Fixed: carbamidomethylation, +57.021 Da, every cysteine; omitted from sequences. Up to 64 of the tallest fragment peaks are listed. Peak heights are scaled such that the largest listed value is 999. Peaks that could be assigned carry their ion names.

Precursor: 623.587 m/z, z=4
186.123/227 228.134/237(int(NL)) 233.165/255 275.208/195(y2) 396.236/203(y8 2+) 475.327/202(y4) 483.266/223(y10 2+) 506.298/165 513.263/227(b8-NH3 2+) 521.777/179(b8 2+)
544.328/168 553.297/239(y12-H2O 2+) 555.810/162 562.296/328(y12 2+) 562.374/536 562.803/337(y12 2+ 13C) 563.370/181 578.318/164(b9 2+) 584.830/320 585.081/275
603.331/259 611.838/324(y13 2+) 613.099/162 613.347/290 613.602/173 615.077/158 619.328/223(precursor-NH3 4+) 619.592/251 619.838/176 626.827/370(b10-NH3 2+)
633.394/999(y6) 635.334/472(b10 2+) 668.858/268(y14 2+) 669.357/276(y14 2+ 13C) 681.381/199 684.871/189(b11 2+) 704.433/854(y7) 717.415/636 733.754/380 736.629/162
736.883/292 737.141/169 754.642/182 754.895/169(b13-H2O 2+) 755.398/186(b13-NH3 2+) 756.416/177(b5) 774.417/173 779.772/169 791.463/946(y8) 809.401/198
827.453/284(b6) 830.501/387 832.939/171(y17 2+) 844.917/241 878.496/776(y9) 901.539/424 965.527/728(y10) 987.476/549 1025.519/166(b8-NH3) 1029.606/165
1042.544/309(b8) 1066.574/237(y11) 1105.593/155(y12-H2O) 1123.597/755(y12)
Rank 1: (+43.01)-KWRELATNLNVGTSSSAASSLKK, probability 99%
Intensity explained: 59%; Precursor neutral mass: 2490.319 Da

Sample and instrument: The sample derives from Homo sapiens. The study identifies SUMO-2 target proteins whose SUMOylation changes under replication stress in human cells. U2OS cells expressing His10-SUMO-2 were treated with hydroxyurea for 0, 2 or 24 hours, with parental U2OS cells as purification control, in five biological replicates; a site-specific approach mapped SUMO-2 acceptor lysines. Sample details: strain: U2OS; treatment: untreated; time: 0 h; extract: His10-SUMO-2 conjugate purification (denaturing). The proteins had been digested by trypsin. Fragmentation used: HCD.